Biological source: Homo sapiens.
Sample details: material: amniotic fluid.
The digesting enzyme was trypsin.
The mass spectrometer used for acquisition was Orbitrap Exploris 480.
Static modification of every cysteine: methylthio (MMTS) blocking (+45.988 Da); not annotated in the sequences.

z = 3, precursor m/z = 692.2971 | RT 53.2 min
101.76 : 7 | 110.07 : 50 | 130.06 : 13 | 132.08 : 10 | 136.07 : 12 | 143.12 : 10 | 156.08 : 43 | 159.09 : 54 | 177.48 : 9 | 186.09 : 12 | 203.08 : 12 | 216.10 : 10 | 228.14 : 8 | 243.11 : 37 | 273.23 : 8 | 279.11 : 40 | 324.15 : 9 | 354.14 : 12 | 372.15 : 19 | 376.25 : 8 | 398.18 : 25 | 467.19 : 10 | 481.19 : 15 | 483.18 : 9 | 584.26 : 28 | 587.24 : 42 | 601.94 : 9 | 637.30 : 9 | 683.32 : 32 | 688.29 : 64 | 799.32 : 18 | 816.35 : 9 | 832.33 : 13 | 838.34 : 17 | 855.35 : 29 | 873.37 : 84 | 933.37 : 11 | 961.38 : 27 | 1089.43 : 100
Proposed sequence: PYHWVCEAGLGQTSQESH
Probability: 99%
Alternatives: n/a
Error: +1.0 ppm
Backbone bonds with an ion: 13 of 17
Observed mass: 2073.869 Da
Assignments: 1089.43 b9 | 873.37 y8 | 688.29 y6 | 159.09 immonium W | 110.07 immonium H | 156.08 y1 | 587.24 y5 | 243.11 y2 | 683.32 b5 | 855.35 y8-H2O | 584.26 b4 | 961.38 b7 | 398.18 b3 | 372.15 y3 | 799.32 y7-NH3 | 481.19 b7++ | 832.33 b6 | 186.09 int GQ | 354.14 y3-H2O | 136.07 immonium Y | 933.37 a7 | 216.10 int SQ | 483.18 y4-NH3 | 816.35 y7 | 324.15 int HW